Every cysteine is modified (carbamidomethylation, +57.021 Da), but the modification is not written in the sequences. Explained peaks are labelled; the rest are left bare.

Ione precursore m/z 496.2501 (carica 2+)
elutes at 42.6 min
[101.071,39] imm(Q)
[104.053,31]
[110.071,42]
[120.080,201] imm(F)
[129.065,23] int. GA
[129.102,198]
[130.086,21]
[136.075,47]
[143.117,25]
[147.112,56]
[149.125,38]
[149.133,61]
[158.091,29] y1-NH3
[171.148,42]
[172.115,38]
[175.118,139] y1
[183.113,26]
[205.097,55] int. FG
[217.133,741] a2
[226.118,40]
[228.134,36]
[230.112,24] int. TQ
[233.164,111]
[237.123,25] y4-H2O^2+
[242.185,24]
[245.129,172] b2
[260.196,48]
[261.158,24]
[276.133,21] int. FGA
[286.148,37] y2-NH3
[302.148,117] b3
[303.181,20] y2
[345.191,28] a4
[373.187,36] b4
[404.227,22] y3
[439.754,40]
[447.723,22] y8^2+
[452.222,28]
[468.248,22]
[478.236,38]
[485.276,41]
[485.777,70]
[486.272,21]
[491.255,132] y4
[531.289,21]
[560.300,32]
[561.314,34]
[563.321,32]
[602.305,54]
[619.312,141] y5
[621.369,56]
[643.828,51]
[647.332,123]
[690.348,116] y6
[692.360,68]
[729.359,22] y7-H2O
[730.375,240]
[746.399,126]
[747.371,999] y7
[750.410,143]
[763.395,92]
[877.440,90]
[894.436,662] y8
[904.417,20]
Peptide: PFGAQSTQR (confident, 99%)
PTMs: none; Molecular formula: C42H66N14O14; Calculated monoisotopic mass: 990.4883 Da; Taxon: Homo sapiens; Neutral mass: 990.486 Da; Stretches of unproven order: none

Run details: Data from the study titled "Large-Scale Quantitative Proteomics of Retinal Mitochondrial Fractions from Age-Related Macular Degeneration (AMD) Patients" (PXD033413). In terms of species, the sample is from Homo sapiens. The sample: material: retinal pigment epithelium, organelle-enriched fraction; clinical group: early AMD (Minnesota Grading System stage 2). The proteins underwent trypsin digestion. Instrument for these spectra: Orbitrap Fusion Lumos.